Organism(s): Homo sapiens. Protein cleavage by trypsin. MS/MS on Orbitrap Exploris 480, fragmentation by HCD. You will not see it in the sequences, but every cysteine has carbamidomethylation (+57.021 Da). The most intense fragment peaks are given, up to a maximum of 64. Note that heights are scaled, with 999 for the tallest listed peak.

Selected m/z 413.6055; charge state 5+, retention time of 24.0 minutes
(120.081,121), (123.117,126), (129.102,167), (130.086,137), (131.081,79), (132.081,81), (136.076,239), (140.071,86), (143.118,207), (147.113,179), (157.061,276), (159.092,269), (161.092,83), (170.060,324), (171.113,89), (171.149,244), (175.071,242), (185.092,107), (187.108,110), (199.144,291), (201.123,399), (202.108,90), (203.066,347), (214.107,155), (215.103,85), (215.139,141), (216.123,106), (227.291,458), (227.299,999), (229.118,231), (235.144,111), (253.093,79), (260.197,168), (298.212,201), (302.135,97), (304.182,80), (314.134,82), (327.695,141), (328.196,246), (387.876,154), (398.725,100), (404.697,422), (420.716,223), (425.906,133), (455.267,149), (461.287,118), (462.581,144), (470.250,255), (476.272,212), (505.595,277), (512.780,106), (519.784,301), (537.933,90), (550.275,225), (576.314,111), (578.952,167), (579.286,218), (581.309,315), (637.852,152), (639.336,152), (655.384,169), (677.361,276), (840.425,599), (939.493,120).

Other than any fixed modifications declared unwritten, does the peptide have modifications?
None.

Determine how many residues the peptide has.
Residue count: 17.

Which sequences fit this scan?
* VETSDEEIHDLHQRIDK	99%

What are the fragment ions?
147.113 (y1 +K), 398.725 (y6 2+), 455.267 (y7 2+ +L), 512.780 (y8 2+ +D), 581.309 (y9 2+ +H), 387.876 (y9 3+), 637.852 (y10 2+ +I), 578.952 (y14 3+), 229.118 (b2 +VE), 129.102 (y1-H2O), 130.086 (y1-NH3), 201.123 (a2), 579.286 (y14 3+ isotope)

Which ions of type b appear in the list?
b2.

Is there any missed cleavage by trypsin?
1 found, after R14.